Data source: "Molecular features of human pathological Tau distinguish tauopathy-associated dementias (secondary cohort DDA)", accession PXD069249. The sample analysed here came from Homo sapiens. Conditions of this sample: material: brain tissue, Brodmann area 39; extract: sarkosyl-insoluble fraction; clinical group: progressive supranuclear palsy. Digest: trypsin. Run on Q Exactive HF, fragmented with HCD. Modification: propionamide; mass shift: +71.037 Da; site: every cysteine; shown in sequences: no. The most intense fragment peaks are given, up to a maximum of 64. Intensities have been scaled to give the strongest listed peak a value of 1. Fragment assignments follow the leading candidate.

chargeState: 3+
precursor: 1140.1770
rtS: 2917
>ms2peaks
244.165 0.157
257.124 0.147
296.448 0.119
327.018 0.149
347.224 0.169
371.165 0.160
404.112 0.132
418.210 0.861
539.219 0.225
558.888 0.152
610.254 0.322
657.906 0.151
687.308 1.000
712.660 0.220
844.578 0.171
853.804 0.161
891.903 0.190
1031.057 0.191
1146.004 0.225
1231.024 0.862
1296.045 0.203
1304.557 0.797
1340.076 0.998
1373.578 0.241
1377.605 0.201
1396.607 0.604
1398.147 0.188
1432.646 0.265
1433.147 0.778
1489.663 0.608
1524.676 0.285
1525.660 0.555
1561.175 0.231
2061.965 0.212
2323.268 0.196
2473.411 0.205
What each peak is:
244.165  y2 +PK
418.210  y3 +C
687.308  y6 +PGD
610.254  y11^2+
1373.578  y13 +PG
1231.024  y22^2+
1304.557  y23^2+ +F
1340.076  y24^2+ +A
1396.607  y25^2+ +L
1524.676  y28^2+ +ANA
371.165  b5
1296.045  y23-NH3^2+
539.219  b7-NH3
257.124  GQA internal
First choice: GGGQAANALAFGNSWQEETRPGCGATEPGDCPK, 0.90
Precursor error: -0.3 ppm
Cleavages seen: 10 of 32
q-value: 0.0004
Organism: Homo sapiens
Stretches of unproven order: G1-A5, A6-A8, G12-R20, P21-G22, C23-E27, P28-D30, P32-K33